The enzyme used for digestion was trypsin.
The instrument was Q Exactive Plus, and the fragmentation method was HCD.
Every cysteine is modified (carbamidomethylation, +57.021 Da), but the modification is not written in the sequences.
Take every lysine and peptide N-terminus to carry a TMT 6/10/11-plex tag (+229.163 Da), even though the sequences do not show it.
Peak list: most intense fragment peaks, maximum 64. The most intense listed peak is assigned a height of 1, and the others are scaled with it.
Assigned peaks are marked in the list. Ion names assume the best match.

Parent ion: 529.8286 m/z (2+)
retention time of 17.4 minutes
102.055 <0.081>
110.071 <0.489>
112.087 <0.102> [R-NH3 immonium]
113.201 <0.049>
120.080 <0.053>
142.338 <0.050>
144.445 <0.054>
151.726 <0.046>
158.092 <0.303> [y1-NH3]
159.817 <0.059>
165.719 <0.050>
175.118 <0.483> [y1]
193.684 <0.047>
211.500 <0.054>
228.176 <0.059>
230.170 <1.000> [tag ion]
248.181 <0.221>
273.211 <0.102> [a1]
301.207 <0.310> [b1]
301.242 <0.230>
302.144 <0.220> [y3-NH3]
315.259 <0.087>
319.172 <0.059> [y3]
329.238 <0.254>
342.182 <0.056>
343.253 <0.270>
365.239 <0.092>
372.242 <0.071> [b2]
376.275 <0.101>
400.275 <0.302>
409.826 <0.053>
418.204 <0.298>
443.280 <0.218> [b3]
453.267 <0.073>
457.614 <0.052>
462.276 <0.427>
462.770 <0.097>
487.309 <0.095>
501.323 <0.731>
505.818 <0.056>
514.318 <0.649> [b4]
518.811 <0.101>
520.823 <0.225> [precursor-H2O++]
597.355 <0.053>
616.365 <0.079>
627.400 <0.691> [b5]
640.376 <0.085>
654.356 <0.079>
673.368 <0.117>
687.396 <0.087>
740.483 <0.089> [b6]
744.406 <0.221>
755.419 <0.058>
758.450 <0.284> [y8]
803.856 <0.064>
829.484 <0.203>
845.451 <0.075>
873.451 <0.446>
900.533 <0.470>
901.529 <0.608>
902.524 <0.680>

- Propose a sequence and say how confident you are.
  - AAAALLGSR | 0.99

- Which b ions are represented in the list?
  b1, b2, b3, b4, b5 and b6.

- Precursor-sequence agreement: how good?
  Since the calculated m/z is 529.8296, the error works out to -1.9 ppm.